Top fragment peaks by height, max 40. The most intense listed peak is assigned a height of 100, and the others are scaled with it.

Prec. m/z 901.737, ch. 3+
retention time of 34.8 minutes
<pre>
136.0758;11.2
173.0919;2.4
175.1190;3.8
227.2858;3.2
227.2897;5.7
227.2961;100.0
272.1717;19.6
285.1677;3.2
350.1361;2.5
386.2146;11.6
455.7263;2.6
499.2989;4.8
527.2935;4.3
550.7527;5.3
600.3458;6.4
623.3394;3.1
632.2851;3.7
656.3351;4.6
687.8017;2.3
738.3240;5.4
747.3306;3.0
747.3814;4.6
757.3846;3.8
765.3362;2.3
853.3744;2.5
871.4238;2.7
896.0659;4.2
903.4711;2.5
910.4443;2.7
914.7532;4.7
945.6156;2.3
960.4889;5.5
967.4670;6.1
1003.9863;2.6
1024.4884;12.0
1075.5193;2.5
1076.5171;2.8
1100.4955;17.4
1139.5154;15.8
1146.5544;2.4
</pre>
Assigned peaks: y1 = 175.12, y2 = 272.17, y3 = 386.21, y4 = 499.30, y5 = 600.35, y6 = 747.38, y7 = 910.44, y7²⁺ = 455.73, y8 = 967.47, y9 = 1024.49, y10 = 1139.52, b2 = 285.17, b4 = 527.29, b5 = 656.34, b6 = 757.38, b7 = 871.42, b9 = 1100.50, b9²⁺ = 550.75, b10²⁺ = 632.29, b12²⁺ = 747.33, y8-CH4SO = 903.47, y9-CH4SO = 960.49, y10-CH4SO = 1075.52, y11-CH4SO = 1146.55, b11-H2O²⁺ = 687.80, b12-H2O²⁺ = 738.32, precursor-NH3³⁺ = 896.07, int. TA = 173.09, imm. Y = 136.08, y10-CH4SO isotope = 1076.52
Proposed sequence: RQLEETNNDYETADGGYM[Oxidation]TLNPR (prob. 0.99)
Mods: oxidation on M18
Theoretical neutral mass: 2702.1878 Da
Matched intensity: 58%
Bonds covered: 18 of 22
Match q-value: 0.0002
Protein match: Low affinity immunoglobulin gamma Fc region receptor II-a (FCGR2A, P12318)
Taxon: Homo sapiens
Neutral mass: 2702.189 Da
Residues the ladder does not order: R1-Q2, L3-E4, N8-D9, E11-T12

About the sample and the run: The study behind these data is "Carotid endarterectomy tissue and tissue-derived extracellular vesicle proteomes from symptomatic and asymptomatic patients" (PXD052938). Origin (species): Homo sapiens. Protease used: trypsin. Spectra were recorded on Orbitrap Exploris 480 using HCD fragmentation.